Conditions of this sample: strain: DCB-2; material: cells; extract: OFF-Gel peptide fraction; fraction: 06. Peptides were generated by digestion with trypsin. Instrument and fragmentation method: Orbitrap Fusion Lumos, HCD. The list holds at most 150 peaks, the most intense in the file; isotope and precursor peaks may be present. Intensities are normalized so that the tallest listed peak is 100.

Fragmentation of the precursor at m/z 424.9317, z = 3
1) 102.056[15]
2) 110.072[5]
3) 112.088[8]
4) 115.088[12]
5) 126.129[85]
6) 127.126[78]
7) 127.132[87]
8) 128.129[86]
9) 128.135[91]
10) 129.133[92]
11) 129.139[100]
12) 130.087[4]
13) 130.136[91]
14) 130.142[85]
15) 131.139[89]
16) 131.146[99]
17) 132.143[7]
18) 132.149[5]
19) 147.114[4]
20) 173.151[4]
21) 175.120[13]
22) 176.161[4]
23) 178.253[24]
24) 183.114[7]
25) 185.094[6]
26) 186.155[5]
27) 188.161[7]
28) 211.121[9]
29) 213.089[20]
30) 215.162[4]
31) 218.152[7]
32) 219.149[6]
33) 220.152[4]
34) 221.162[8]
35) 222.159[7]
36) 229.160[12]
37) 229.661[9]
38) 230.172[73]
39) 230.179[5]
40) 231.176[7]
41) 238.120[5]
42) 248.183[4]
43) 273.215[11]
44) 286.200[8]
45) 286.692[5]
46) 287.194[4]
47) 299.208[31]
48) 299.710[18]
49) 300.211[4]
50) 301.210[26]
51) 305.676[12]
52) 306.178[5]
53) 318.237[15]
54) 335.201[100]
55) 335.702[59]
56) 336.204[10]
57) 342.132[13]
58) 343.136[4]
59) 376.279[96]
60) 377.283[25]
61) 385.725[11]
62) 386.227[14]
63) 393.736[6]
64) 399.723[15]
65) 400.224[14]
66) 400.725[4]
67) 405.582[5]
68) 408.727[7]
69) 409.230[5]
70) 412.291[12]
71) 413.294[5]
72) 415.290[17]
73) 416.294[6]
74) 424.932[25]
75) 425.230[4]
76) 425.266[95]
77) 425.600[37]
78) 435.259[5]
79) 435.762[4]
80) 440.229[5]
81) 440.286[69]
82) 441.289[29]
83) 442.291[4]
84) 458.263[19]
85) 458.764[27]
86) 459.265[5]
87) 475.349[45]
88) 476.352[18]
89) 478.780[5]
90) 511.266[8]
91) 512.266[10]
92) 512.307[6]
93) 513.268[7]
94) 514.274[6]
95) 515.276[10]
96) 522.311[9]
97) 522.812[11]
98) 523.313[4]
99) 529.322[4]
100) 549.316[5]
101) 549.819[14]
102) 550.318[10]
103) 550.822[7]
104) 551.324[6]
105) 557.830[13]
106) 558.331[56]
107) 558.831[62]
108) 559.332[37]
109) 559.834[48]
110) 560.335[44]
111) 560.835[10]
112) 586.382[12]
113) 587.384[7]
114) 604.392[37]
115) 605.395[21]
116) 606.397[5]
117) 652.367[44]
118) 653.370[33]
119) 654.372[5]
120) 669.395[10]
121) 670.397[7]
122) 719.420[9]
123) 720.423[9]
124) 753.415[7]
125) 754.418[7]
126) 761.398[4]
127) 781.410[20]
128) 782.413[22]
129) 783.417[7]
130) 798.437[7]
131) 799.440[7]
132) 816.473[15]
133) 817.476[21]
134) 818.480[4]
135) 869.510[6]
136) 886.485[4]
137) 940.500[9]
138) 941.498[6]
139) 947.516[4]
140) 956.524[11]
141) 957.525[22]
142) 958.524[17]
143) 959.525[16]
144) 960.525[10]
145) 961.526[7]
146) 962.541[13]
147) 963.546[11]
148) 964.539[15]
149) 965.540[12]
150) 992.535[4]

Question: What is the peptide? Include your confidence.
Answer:
#1 [TMT6plex]-ARPDEVK[TMT6plex] (confidence 99%)

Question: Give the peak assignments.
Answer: 335.20 is b4^2+ | 129.14 is reporter | 131.15 is reporter | 376.28 is y1 | 129.13 is reporter | 128.14 is reporter | 130.14 is reporter | 131.14 is reporter | 127.13 is reporter | 128.13 is reporter | 126.13 is reporter | 130.14 is reporter | 127.13 is reporter | 230.17 is whole tag | 440.29 is b2-17 | 335.70 is b4^2+ isotope | 475.35 is y2 | 652.37 is b4-17 | 604.39 is y3 | 653.37 is b4-17 isotope | 441.29 is b2-17 isotope | 301.21 is b1 | 424.93 is precursor^3+ | 377.28 is y1 isotope | 605.40 is y3 isotope | 781.41 is b5-17 | 476.35 is y2 isotope | 399.72 is b5^2+ | 102.06 is imm E | 816.47 is y5 | 400.22 is b5^2+ isotope | 342.13 is internal PDE | 229.16 is b2^2+ | 586.38 is y3-18 | 273.22 is a1 | 336.20 is b4^2+ 2nd isotope | 669.40 is b4 | 719.42 is y4 | 720.42 is y4 isotope | 112.09 is imm R-17 | 231.18 is whole tag isotope | 587.38 is y3-18 isotope | 670.40 is b4 isotope | 799.44 is y5-17 | 798.44 is b5 | 132.14 is reporter isotope | 132.15 is reporter isotope | 654.37 is b4-17 2nd isotope | 606.40 is y3 2nd isotope | 400.73 is b5^2+ 2nd isotope | 442.29 is b2-17 2nd isotope | 343.14 is internal PDE isotope

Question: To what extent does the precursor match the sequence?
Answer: The calculated value is m/z 424.9274, and the resulting error is +10.2 ppm.

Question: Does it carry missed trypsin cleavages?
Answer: Missed sites: 0.

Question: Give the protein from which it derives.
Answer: Cell divisionFtsK/SpoIIIE (Dhaf_3131, B8G093), residues 475 to 481.

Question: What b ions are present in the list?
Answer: b1, b2, b4 and b5.